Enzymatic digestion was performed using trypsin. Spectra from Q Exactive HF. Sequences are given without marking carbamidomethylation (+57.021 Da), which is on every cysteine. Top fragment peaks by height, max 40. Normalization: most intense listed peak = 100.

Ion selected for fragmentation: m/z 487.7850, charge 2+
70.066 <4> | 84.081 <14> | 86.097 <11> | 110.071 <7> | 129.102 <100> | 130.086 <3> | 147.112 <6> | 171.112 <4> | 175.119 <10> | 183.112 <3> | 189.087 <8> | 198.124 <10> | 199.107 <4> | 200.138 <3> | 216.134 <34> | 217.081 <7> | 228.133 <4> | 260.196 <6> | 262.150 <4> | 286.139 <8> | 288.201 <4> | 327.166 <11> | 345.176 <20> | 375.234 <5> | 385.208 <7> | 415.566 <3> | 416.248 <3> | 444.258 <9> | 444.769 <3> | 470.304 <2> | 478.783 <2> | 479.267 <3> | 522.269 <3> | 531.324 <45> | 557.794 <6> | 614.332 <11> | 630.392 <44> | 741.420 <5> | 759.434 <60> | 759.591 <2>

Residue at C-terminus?
Arginine (R)

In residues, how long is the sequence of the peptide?
9 residues.

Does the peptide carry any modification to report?
Modifications to report: none.

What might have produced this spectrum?
- SKEVGVLSR (prob. 0.99)

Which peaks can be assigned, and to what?
imm K-17 84.08, imm L/I 86.10, y(1) 175.12, b(2)-18 198.12, b(2)-17 199.11, b(2) 216.13, y(2) 262.15, int(EVG) 286.14, b(3)-18 327.17, b(3) 345.18, y(3) 375.23, int(EVGV) 385.21, p-18^2 478.78, p-17^2 479.27, y(5) 531.32, y(6) 630.39, y(7)-18 741.42, y(7) 759.43

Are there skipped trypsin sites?
The chain stayed uncut after K2, which makes 1.

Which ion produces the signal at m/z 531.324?
The peak at m/z 531.324 is assigned to y(5), which represents the last 5 residues (GVLSR), charge 1+.

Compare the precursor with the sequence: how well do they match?
Using the theoretical m/z of 487.7851, one obtains an error of -0.2 ppm.